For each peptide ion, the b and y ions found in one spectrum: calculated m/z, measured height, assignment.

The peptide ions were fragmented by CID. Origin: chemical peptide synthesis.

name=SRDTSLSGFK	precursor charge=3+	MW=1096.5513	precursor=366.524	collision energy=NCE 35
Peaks
picco 147.113 int. 3 [y1]
picco 147.594 int. 3 [y2²⁺]
picco 176.105 int. 1 [y3²⁺]
picco 180.087 int. 1 [b3²⁺]
picco 219.621 int. 26 [y4²⁺]
picco 230.611 int. 4 [b4²⁺]
picco 244.140 int. 4 [b2]
picco 274.127 int. 22 [b5²⁺]
picco 276.163 int. 26 [y5²⁺]
picco 294.181 int. 4 [y2]
picco 319.679 int. 6 [y6²⁺]
picco 330.669 int. 75 [b6²⁺]
picco 351.203 int. 34 [y3]
picco 359.167 int. 4 [b3]
picco 370.203 int. 1 [y7²⁺]
picco 374.185 int. 14 [b7²⁺]
picco 402.696 int. 2 [b8²⁺]
picco 427.716 int. 5 [y8²⁺]
picco 438.235 int. 100 [y4]
picco 460.215 int. 6 [b4]
picco 476.230 int. 6 [b9²⁺]
picco 547.247 int. 29 [b5]
picco 551.319 int. 19 [y5]
picco 638.351 int. 2 [y6]
picco 660.331 int. 10 [b6]
picco 739.398 int. 1 [y7]

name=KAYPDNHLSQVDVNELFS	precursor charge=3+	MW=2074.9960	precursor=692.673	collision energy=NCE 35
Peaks
picco 230.631 int. 1 [b4²⁺]
picco 253.118 int. 4 [y2]
picco 288.145 int. 1 [b5²⁺]
picco 345.166 int. 1 [b6²⁺]
picco 363.203 int. 1 [b3]
picco 366.202 int. 1 [y3]
picco 413.696 int. 1 [b7²⁺]
picco 460.255 int. 1 [b4]
picco 470.238 int. 2 [b8²⁺]
picco 495.245 int. 1 [y4]
picco 513.754 int. 1 [b9²⁺]
picco 575.282 int. 2 [b5]
picco 577.783 int. 2 [b10²⁺]
picco 627.317 int. 8 [b11²⁺]
picco 689.325 int. 1 [b6]
picco 708.356 int. 1 [y6]
picco 734.365 int. 7 [b13²⁺]
picco 751.368 int. 1 [y13²⁺]
picco 791.386 int. 4 [b14²⁺]
picco 823.383 int. 2 [y7]
picco 826.384 int. 1 [b7]
picco 855.908 int. 27 [b15²⁺]
picco 857.408 int. 5 [y15²⁺]
picco 912.450 int. 100 [b16²⁺]
picco 922.452 int. 2 [y8]
picco 939.468 int. 1 [b8]
picco 974.458 int. 6 [y17²⁺]
picco 985.984 int. 9 [b17²⁺]
picco 1026.500 int. 1 [b9]
picco 1050.510 int. 1 [y9]
picco 1137.542 int. 1 [y10]
picco 1154.559 int. 1 [b10]
picco 1250.626 int. 1 [y11]
picco 1253.627 int. 1 [b11]
picco 1368.654 int. 1 [b12]
picco 1387.685 int. 1 [y12]
picco 1467.723 int. 1 [b13]
picco 1501.728 int. 1 [y13]
picco 1713.808 int. 1 [y15]

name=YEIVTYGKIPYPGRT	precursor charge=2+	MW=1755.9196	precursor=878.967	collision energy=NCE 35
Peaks
picco 276.167 int. 1 [y2]
picco 293.113 int. 7 [b2]
picco 333.188 int. 1 [y3]
picco 402.224 int. 1 [y7²⁺]
picco 406.197 int. 6 [b3]
picco 430.241 int. 11 [y4]
picco 505.266 int. 2 [b4]
picco 534.292 int. 1 [b9²⁺]
picco 576.314 int. 1 [y10²⁺]
picco 593.304 int. 3 [y5]
picco 606.313 int. 3 [b5]
picco 626.838 int. 3 [y11²⁺]
picco 676.372 int. 9 [y12²⁺]
picco 690.357 int. 100 [y6]
picco 732.914 int. 20 [y13²⁺]
picco 741.387 int. 1 [b13²⁺]
picco 769.377 int. 5 [b6]
picco 797.435 int. 1 [y14²⁺]
picco 803.441 int. 32 [y7]
picco 819.438 int. 10 [b14²⁺]
picco 826.398 int. 4 [b7]
picco 931.536 int. 7 [y8]
picco 954.493 int. 8 [b8]
picco 988.557 int. 35 [y9]
picco 1067.577 int. 53 [b9]
picco 1151.621 int. 17 [y10]
picco 1164.630 int. 2 [b10]
picco 1252.668 int. 24 [y11]
picco 1327.693 int. 11 [b11]
picco 1351.737 int. 5 [y12]
picco 1424.746 int. 1 [b12]
picco 1464.821 int. 2 [y13]
picco 1481.767 int. 1 [b13]

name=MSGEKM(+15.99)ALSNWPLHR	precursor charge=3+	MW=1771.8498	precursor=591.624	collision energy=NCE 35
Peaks
picco 175.119 int. 3 [y1]
picco 213.135 int. 1 [y3²⁺]
picco 219.080 int. 2 [b2]
picco 261.661 int. 6 [y4²⁺]
picco 267.123 int. 1 [b5²⁺]
picco 276.101 int. 1 [b3]
picco 312.178 int. 4 [y2]
picco 340.641 int. 1 [b6²⁺]
picco 354.701 int. 5 [y5²⁺]
picco 376.159 int. 1 [b7²⁺]
picco 405.144 int. 3 [b4]
picco 411.722 int. 4 [y6²⁺]
picco 425.262 int. 7 [y3]
picco 432.701 int. 3 [b8²⁺]
picco 455.238 int. 6 [y7²⁺]
picco 476.217 int. 7 [b9²⁺]
picco 511.780 int. 2 [y8²⁺]
picco 522.315 int. 74 [y4]
picco 533.239 int. 5 [b5]
picco 547.299 int. 8 [y9²⁺]
picco 626.278 int. 15 [b11²⁺]
picco 680.274 int. 2 [b6]
picco 684.864 int. 5 [y11²⁺]
picco 708.394 int. 12 [y5]
picco 731.347 int. 2 [b13²⁺]
picco 749.385 int. 100 [y12²⁺]
picco 751.311 int. 5 [b7]
picco 777.896 int. 15 [y13²⁺]
picco 799.876 int. 7 [b14²⁺]
picco 821.412 int. 22 [y14²⁺]
picco 822.437 int. 12 [y6]
picco 864.395 int. 7 [b8]
picco 909.469 int. 6 [y7]
picco 951.427 int. 4 [b9]
picco 1022.553 int. 1 [y8]
picco 1065.470 int. 8 [b10]
picco 1093.590 int. 1 [y9]
picco 1240.625 int. 1 [y10]
picco 1251.550 int. 2 [b11]
picco 1461.687 int. 1 [b13]

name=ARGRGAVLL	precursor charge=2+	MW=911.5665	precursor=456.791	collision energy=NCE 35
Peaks
picco 132.102 int. 5 [y1]
picco 221.138 int. 9 [b4²⁺]
picco 228.146 int. 17 [b2]
picco 245.186 int. 40 [y2]
picco 249.648 int. 8 [b5²⁺]
picco 285.167 int. 15 [b3]
picco 334.701 int. 55 [b7²⁺]
picco 391.243 int. 100 [b8²⁺]
picco 415.292 int. 1 [y4]
picco 421.272 int. 14 [y8²⁺]
picco 441.268 int. 16 [b4]
picco 472.313 int. 1 [y5]
picco 498.290 int. 2 [b5]
picco 569.327 int. 2 [b6]
picco 628.414 int. 2 [y6]
picco 668.395 int. 8 [b7]
picco 685.436 int. 56 [y7]
picco 781.479 int. 4 [b8]
picco 841.537 int. 1 [y8]

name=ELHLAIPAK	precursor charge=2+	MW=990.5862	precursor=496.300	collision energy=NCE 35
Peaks
picco 147.113 int. 3 [y1]
picco 218.150 int. 2 [y2]
picco 243.134 int. 1 [b2]
picco 247.142 int. 1 [b4²⁺]
picco 315.203 int. 42 [y3]
picco 339.203 int. 1 [b6²⁺]
picco 375.237 int. 100 [y7²⁺]
picco 380.193 int. 18 [b3]
picco 387.729 int. 1 [b7²⁺]
picco 423.248 int. 1 [b8²⁺]
picco 428.287 int. 14 [y4]
picco 431.779 int. 18 [y8²⁺]
picco 499.324 int. 4 [y5]
picco 564.314 int. 9 [b5]
picco 612.408 int. 30 [y6]
picco 677.398 int. 20 [b6]
picco 749.467 int. 10 [y7]
picco 774.451 int. 1 [b7]
picco 845.488 int. 5 [b8]
picco 862.551 int. 1 [y8]

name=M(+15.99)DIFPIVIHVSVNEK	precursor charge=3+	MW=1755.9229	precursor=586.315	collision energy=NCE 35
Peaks
picco 245.137 int. 2 [y4²⁺]
picco 263.070 int. 9 [b2]
picco 276.155 int. 1 [y2]
picco 338.187 int. 1 [y6²⁺]
picco 376.154 int. 23 [b3]
picco 390.198 int. 1 [y3]
picco 406.717 int. 3 [y7²⁺]
picco 463.259 int. 3 [y8²⁺]
picco 489.267 int. 1 [y4]
picco 512.793 int. 3 [y9²⁺]
picco 523.222 int. 5 [b4]
picco 569.335 int. 4 [y10²⁺]
picco 576.299 int. 12 [y5]
picco 591.323 int. 1 [b10²⁺]
picco 617.861 int. 34 [y11²⁺]
picco 620.275 int. 1 [b5]
picco 634.839 int. 1 [b11²⁺]
picco 675.367 int. 5 [y6]
picco 684.373 int. 1 [b12²⁺]
picco 691.396 int. 100 [y12²⁺]
picco 733.359 int. 1 [b6]
picco 741.395 int. 1 [b13²⁺]
picco 747.938 int. 36 [y13²⁺]
picco 805.451 int. 11 [y14²⁺]
picco 805.916 int. 11 [b14²⁺]
picco 812.426 int. 5 [y7]
picco 832.427 int. 2 [b7]
picco 925.510 int. 2 [y8]
picco 945.511 int. 1 [b8]
picco 1024.579 int. 2 [y9]
picco 1137.663 int. 1 [y10]
picco 1234.715 int. 1 [y11]

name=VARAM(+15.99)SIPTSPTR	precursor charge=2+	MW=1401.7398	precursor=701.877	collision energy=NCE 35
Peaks
picco 276.167 int. 2 [y2]
picco 327.214 int. 11 [b3]
picco 329.680 int. 3 [y6²⁺]
picco 373.205 int. 15 [b7²⁺]
picco 373.219 int. 15 [y3]
picco 386.222 int. 3 [y7²⁺]
picco 398.251 int. 2 [b4]
picco 460.251 int. 7 [y4]
picco 472.255 int. 6 [b9²⁺]
picco 503.255 int. 1 [y9²⁺]
picco 538.774 int. 3 [y10²⁺]
picco 545.286 int. 9 [b5]
picco 564.298 int. 4 [b11²⁺]
picco 616.824 int. 13 [y11²⁺]
picco 632.318 int. 5 [b6]
picco 652.343 int. 16 [y12²⁺]
picco 658.352 int. 100 [y6]
picco 745.403 int. 38 [b7]
picco 771.436 int. 13 [y7]
picco 842.455 int. 4 [b8]
picco 858.468 int. 12 [y8]
picco 943.503 int. 8 [b9]
picco 1005.503 int. 5 [y9]
picco 1030.535 int. 15 [b10]
picco 1076.541 int. 12 [y10]
picco 1127.588 int. 2 [b11]
picco 1228.635 int. 15 [b12]